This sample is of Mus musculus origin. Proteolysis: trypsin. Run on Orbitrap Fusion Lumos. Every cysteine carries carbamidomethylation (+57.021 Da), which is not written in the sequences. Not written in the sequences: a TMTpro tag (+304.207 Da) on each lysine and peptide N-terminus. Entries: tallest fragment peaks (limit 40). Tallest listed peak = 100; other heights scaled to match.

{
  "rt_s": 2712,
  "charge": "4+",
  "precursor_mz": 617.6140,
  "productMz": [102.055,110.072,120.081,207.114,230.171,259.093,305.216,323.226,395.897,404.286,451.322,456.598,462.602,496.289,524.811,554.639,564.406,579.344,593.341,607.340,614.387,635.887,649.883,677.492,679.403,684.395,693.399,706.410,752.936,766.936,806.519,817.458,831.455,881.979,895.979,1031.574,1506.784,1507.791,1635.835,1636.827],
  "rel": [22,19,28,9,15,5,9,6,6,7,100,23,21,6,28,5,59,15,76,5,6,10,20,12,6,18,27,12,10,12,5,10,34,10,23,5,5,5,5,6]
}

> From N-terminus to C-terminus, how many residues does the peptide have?
The peptide is 15 residues long.

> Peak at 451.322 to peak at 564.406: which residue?
The gap is 113.084, which matches leucine or isoleucine (L/I), residue mass 113.084.

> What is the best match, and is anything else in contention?
VVYRPEHISFEELLK, secure, 99%

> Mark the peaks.
mz,ion
102.055,imm(E)
110.072,imm(H)
120.081,imm(F)
259.093,int. EE
305.216,intact tag
395.897,b(7)+++
404.286,b(1)+
451.322,y(1)+
462.602,b(9)+++
524.811,b(6)++
554.639,b(11)+++
564.406,y(2)+
593.341,b(7)++
649.883,b(8)++
677.492,y(3)+
684.395,b(9)-H2O++
693.399,b(9)++
766.936,b(10)++
831.455,b(11)++
895.979,b(12)++

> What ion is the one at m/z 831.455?
Peak at m/z 831.455, assigned b(11)++: the first 11 residues (VVYRPEHISFE), charge 2+.

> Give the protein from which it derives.
Mitochondrial peptide methionine sulfoxide reductase (Msra, Q9D6Y7), residues 119 to 133.

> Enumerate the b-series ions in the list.
b1, b6, b7, b8, b9, b10, b11 and b12.